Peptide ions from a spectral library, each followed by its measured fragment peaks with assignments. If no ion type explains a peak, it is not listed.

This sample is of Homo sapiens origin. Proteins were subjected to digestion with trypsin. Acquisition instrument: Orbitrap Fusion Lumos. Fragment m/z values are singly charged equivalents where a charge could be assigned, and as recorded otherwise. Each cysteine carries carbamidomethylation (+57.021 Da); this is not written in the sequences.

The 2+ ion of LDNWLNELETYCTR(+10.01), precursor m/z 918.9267
343.1608, 19 <b(3)>
446.2046, 13 <y(3)>
501.2472, 9 <a(4)>
529.2409, 12 <b(4)>
710.3176, 13 <y(5)>
839.3601, 35 <y(6)>
952.4429, 39 <y(7)>
1081.4865, 16 <y(8)>
1195.5291, 100 <y(9)>
1308.6134, 47 <y(10)>
Confidence in the match: secure

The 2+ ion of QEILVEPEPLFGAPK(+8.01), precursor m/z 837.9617
120.0807, 26 <Imm-F>
137.1162, 6 <y(1)-H2O>
183.1495, 14 <internal-PL-CO>
185.1648, 11 <internal-LV-CO>
201.1233, 5 <internal-VE-CO>
211.1440, 9 <internal-PL>
213.1599, 7 <internal-LV>
227.1032, 7 <internal-EP>
229.1183, 5 <internal-VE>
230.1131, 10 <a(2)>
240.0978, 13 <b(2)-H2O>
252.1794, 8 <y(2)>
258.1084, 33 <b(2)>
353.1838, 9 <b(3)-H2O>
354.1653, 10 <b(3)-NH3>
371.1923, 14 <b(3)>
467.2499, 13 <b(4)-NH3>
484.2774, 9 <b(4)>
737.4440, 18 <y(7)>
963.5398, 100 <y(9)>
1074.5701, 9 <y(10)-H2O>
1092.5824, 63 <y(10)>
1191.6484, 45 <y(11)>
1304.7363, 25 <y(12)>
Confidence in the match: secure